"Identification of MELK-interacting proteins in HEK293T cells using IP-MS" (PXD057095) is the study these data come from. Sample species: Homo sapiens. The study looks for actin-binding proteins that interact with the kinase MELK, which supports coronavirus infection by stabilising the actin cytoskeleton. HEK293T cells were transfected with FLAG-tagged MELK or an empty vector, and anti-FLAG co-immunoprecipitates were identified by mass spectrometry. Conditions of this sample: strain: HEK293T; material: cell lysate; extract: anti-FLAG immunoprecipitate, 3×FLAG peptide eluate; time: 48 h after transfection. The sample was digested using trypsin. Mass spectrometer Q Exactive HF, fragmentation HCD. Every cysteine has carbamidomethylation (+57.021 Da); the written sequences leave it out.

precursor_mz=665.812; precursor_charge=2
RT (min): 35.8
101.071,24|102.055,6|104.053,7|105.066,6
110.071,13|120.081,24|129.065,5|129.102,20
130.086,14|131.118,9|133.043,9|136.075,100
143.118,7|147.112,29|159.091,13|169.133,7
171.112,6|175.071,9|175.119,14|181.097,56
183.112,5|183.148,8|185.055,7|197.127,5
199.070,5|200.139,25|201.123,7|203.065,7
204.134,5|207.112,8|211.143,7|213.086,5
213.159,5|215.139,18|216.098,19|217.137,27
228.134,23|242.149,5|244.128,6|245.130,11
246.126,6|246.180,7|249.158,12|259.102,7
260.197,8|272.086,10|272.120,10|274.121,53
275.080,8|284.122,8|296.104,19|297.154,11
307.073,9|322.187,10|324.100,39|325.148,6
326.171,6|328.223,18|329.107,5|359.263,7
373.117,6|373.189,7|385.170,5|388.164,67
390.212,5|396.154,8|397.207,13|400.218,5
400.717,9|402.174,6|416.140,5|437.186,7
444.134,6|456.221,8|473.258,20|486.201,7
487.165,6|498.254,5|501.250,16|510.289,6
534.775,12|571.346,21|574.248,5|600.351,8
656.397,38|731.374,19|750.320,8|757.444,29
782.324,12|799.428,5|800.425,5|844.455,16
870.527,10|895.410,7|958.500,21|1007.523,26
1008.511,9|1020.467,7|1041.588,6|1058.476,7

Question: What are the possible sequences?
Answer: YCYICPDIVK
Certainty: 99%

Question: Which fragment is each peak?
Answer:
- Y immonium, 136.075
- b2, 324.100
- y1, 147.112
- y8, 1007.523
- y5, 571.346
- y1-H2O, 129.102
- a2, 296.104
- y6, 731.374
- y7, 844.455
- y1-NH3, 130.086
- C(cam) immonium, 133.043
- int ICPD, 486.201
- y3, 359.263
- y2, 246.180
- int CYI, 437.186
- int PDI, 326.171
- int CPD, 373.117
- b3, 487.165

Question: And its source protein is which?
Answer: Actin-related protein 3C (ACTR3C, Q9C0K3), residues 102 to 111; number of other genes with the same peptide: 1.

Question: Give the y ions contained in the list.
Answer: y1, y2, y3, y5, y6, y7 and y8.